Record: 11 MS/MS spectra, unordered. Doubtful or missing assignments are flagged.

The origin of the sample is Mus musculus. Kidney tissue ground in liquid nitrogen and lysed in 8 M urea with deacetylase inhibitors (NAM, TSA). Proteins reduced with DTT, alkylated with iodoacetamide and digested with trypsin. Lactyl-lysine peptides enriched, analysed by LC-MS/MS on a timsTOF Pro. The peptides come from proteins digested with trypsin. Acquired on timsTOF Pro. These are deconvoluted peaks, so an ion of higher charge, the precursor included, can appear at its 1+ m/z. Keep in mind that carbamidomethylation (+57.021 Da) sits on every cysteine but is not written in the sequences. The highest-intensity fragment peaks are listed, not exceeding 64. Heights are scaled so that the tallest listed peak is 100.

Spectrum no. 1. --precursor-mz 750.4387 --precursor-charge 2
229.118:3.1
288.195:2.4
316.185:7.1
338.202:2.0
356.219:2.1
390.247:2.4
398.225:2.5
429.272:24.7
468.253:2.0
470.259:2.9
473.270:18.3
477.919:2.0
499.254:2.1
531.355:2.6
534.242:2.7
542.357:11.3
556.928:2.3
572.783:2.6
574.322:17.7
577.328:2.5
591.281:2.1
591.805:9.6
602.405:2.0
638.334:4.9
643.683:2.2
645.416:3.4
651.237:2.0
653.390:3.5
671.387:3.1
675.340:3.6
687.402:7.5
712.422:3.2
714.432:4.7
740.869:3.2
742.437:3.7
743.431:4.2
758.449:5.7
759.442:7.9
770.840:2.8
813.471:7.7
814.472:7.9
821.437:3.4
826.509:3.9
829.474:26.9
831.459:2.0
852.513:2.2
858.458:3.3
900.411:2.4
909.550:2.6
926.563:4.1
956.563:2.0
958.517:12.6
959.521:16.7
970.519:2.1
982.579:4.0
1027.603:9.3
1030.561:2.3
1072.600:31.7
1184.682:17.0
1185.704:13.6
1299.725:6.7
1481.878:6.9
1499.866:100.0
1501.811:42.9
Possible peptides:
  TK[+86.0368]LLEAAITPQTK (0.90)
Mods: hydroxyisobutyrylation on K2 | Elemental formula: C67H118N16O22 | From protein: Cystathionine gamma-lyase (Cth, Q8VCN5) | Location: 139-151 | Stretches of unproven order: T1-K2, P10-K13
Explained peaks: {"1499.866": "precursor", "829.474": "y8", "429.272": "b3", "473.270": "y4", "574.322": "y5", "1184.682": "y11", "958.517": "y9", "542.357": "b4", "1027.603": "b9", "814.472": "b7 isotope", "813.471": "b7", "687.402": "y6", "316.185": "b2", "758.449": "y7", "926.563": "b8", "742.437": "b6", "653.390": "b5-H2O", "671.387": "b5", "288.195": "a2", "356.219": "int. LLE"}

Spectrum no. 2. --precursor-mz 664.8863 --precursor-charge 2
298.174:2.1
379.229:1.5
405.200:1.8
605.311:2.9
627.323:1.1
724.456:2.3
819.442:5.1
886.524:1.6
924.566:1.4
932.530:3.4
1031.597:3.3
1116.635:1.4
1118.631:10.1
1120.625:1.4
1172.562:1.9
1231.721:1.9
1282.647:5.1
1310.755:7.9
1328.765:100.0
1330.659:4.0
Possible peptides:
  PLSVLK[+86.0368]SLEEK (0.90)
Mods: hydroxyisobutyrylation on K6 | Elemental formula: C60H105N13O20 | From protein: Dual E2 ubiquitin-conjugating enzyme/E3 ubiquitin-protein ligase BIRC6 (Birc6, O88738) | Location: 4542-4552 | Stretches of unproven order: S7-L8, E9-K11
Explained peaks: {"1328.765": "precursor", "1118.631": "y9", "819.442": "y6", "932.530": "y7", "1031.597": "y8", "605.311": "y5", "724.456": "b6", "298.174": "b3", "1231.721": "y10", "405.200": "y3", "379.229": "b4-H2O", "924.566": "b8"}

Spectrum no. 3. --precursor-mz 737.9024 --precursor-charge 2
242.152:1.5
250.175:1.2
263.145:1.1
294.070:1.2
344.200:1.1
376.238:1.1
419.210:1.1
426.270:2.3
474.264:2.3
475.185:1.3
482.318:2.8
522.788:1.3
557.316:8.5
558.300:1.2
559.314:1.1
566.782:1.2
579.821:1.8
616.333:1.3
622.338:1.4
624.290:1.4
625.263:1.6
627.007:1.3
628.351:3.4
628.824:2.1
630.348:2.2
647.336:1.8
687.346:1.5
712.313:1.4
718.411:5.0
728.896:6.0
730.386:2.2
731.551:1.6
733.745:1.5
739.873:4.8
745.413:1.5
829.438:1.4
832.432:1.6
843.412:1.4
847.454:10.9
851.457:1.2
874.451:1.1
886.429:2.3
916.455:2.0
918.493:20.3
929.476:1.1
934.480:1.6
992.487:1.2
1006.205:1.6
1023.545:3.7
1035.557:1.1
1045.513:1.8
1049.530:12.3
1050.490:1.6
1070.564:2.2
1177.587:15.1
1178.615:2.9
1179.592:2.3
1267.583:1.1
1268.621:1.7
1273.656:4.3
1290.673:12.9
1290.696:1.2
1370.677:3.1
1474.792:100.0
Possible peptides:
  ALLQMAEEK[+86.0368]TVR (0.90)
Mods: hydroxyisobutyrylation on K9 | Elemental formula: C63H111N17O21S | From protein: Gamma-taxilin (Txlng, Q8BHN1) | Location: 409-420 | Stretches of unproven order: A1-L2, K9-R12
Explained peaks: {"1474.792": "precursor", "918.493": "y7", "1177.587": "y9", "1290.673": "y10", "1049.530": "y8", "847.454": "y6", "557.316": "b5", "728.896": "precursor-H2O^2", "718.411": "y5", "1273.656": "y10-NH3", "628.351": "b6", "886.429": "b8", "426.270": "b4", "829.438": "y6-H2O"}

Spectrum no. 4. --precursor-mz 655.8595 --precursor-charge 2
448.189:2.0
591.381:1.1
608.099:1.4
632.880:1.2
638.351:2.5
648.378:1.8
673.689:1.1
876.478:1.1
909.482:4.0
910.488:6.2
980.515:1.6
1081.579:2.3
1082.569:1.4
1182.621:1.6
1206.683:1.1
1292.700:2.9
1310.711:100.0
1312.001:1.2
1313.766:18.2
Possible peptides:
  KTTAPYK[+86.0368]YPR (0.40)
Explained peaks: {"1310.711": "precursor", "909.482": "y6", "1081.579": "y8", "980.515": "y7", "1182.621": "y9", "876.478": "b7"}

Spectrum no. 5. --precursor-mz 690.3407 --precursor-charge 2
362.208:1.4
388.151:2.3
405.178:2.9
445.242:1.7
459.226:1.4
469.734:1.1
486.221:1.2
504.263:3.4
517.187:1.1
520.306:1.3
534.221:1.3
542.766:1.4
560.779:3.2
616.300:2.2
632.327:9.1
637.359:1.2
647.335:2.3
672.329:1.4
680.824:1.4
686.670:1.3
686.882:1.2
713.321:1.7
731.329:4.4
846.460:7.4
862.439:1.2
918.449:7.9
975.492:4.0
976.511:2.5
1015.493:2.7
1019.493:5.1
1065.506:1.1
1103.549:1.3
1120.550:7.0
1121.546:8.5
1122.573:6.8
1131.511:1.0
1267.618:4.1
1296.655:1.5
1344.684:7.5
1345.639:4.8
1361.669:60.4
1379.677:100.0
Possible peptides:
  QEFEK[+86.0368]QDELK (0.40)
Explained peaks: {"1379.677": "precursor", "632.327": "y5", "846.460": "y6", "1122.573": "y8", "731.329": "b5-NH3", "504.263": "y4", "405.178": "b3", "388.151": "b3-NH3", "534.221": "b4"}

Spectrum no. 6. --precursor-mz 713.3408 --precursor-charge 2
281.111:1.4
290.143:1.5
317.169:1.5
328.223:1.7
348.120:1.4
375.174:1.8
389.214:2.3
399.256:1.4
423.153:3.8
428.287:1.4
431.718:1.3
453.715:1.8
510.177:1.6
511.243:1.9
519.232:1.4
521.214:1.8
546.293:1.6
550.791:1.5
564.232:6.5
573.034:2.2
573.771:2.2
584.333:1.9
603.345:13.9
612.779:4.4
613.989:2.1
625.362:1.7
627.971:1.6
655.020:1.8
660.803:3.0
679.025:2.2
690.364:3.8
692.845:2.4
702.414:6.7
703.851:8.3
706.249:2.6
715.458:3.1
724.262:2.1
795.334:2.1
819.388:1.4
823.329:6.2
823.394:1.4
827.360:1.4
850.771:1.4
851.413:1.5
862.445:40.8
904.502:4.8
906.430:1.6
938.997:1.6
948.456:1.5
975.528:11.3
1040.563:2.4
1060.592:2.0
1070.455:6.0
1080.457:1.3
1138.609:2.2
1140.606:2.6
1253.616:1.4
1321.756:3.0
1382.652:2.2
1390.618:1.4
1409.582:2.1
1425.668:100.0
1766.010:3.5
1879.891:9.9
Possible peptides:
  N[+0.9840]GDYLCVK[+86.0368]VDR (0.90)
Mods: deamidation on N1 and hydroxyisobutyrylation on K8 | Elemental formula: C60H96N16O22S | From protein: Eukaryotic translation initiation factor 3 subunit B (Eif3b, Q8JZQ9) | Location: 511-521 | Stretches of unproven order: N1-G2, D3-Y4, D10-R11
Explained peaks: {"1425.668": "precursor", "862.445": "y6", "603.345": "y4", "975.528": "y7", "702.414": "y5", "564.232": "b5", "823.329": "b7", "706.249": "b6-H2O", "389.214": "y3", "724.262": "b6", "795.334": "a7", "290.143": "y2", "519.232": "b8^2", "1253.616": "y9"}

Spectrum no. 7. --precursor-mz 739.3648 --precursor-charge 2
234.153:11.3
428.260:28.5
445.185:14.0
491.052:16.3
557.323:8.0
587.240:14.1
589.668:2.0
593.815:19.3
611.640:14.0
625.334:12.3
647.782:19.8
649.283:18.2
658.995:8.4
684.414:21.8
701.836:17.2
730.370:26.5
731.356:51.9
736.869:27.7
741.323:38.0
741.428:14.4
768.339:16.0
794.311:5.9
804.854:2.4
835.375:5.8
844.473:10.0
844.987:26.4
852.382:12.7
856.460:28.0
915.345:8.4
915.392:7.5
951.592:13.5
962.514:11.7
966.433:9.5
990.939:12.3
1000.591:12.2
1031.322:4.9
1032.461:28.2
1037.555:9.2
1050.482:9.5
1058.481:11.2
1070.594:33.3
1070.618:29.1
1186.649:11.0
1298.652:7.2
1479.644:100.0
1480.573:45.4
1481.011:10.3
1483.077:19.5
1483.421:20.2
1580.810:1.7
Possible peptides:
  YEDK[+86.0368]DGKQPVGR (0.40)
Explained peaks: {"1070.594": "y9", "428.260": "y4", "1032.461": "b8-H2O", "856.460": "y8", "730.370": "precursor-H2O^2", "684.414": "y6", "741.428": "y7", "1050.482": "b8", "794.311": "b6"}

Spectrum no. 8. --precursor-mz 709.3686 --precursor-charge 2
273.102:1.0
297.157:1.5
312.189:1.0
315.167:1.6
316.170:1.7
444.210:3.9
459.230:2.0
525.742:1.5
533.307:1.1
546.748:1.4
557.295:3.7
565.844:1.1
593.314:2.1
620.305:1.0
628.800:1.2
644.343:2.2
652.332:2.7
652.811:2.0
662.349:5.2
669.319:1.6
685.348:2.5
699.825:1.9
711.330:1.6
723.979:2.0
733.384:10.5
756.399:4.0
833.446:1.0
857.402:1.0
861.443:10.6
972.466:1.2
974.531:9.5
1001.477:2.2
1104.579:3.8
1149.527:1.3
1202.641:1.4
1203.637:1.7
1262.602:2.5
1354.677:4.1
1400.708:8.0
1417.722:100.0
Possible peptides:
  NTVELQAESGK[+86.0368]R (0.90)
Mods: hydroxyisobutyrylation on K11 | Elemental formula: C58H100N18O23 | From protein: Protein phosphatase 1G (Ppm1g, Q61074) | Location: 506-517 | Stretches of unproven order: N1-T2, G10-R12
Explained peaks: {"861.443": "y7", "733.384": "y6", "974.531": "y8", "662.349": "y5", "444.210": "b4", "557.295": "b5", "685.348": "b6", "644.343": "y5-H2O", "593.314": "y10-NH3^2", "1203.637": "y10 isotope", "315.167": "b3", "297.157": "b3-H2O", "1202.641": "y10", "972.466": "b9", "533.307": "y4"}

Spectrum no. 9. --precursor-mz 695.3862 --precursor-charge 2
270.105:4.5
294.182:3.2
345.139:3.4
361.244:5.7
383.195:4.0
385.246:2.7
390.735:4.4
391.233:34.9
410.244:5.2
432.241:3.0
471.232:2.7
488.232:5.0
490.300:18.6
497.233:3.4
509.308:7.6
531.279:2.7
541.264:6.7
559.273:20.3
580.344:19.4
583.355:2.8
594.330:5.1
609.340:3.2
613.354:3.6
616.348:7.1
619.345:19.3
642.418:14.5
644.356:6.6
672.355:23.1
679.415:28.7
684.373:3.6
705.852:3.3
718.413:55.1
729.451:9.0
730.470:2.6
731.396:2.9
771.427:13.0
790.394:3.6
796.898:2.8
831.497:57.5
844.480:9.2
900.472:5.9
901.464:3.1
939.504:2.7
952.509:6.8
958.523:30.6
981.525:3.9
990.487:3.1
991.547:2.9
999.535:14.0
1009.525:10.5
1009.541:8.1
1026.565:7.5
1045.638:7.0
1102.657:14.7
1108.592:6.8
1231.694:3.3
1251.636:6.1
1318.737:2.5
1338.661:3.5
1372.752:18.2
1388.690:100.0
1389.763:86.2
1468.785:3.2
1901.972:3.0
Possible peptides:
  ASEGK[+86.0368]IVEVPFK (0.90)
Mods: hydroxyisobutyrylation on K5 | Elemental formula: C64H104N14O20 | From protein: GMP reductase 2 (Gmpr2, Q99L27) | Location: 287-298 | Stretches of unproven order: F11-K12
Explained peaks: {"1389.763": "precursor", "831.497": "y7", "718.413": "y6", "391.233": "y3", "672.355": "b6", "559.273": "b5", "619.345": "y5", "490.300": "y4", "1102.657": "y9", "999.535": "b9", "771.427": "b7", "616.348": "y10^2", "1045.638": "y8", "541.264": "b5-H2O", "900.472": "b8", "488.232": "int. SEGK[+86.0368]", "270.105": "b3-H2O", "981.525": "b9-H2O", "345.139": "b4", "1231.694": "y10", "294.182": "y2", "531.279": "a5", "385.246": "int. GK[+86.0368]I", "1318.737": "y11"}

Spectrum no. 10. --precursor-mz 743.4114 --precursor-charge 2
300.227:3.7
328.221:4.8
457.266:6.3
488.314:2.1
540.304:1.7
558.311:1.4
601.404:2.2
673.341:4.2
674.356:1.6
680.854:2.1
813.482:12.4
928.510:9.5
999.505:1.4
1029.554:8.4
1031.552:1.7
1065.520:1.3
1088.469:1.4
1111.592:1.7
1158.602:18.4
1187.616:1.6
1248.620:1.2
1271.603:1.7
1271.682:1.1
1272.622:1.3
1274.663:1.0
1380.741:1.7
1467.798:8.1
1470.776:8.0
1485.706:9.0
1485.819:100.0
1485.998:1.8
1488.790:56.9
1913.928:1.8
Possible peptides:
  K[+86.0368]LETDPDIIISR (0.90)
Mods: hydroxyisobutyrylation on K1 | Elemental formula: C65H112N16O23 | From protein: Phosphopantothenate--cysteine ligase (Ppcs, Q8VDG5) | Location: 231-242 | Stretches of unproven order: P6-D7, I10-R12
Explained peaks: {"1485.819": "precursor", "1158.602": "y10", "813.482": "y7", "928.510": "y8", "1029.554": "y9", "457.266": "b3", "328.221": "b2", "673.341": "b5", "300.227": "a2", "601.404": "y5", "488.314": "y4", "540.304": "b4-H2O", "1111.592": "b9", "558.311": "b4", "1271.682": "y11"}

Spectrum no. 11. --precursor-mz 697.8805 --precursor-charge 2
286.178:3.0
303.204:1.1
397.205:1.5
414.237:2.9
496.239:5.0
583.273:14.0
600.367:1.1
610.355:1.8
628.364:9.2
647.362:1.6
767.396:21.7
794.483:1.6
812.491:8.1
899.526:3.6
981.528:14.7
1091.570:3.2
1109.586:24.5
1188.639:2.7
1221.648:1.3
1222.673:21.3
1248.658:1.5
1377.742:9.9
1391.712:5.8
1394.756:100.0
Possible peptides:
  TAIQK[+86.0368]AISEGYK (0.90)
Mods: hydroxyisobutyrylation on K5 | Elemental formula: C62H103N15O21 | From protein: Cytidine deaminase (Cda, P56389) | Location: 69-80 | Stretches of unproven order: A6-I7, E9-Y11
Explained peaks: {"1394.756": "precursor", "1109.586": "y9", "767.396": "y7", "1222.673": "y10", "981.528": "y8", "583.273": "y5", "628.364": "b5", "812.491": "b7", "496.239": "y4", "899.526": "b8", "1091.570": "y9-H2O", "286.178": "b3", "414.237": "b4", "610.355": "b5-H2O", "794.483": "b7-H2O", "647.362": "y11^2", "1248.658": "b11", "397.205": "b4-NH3"}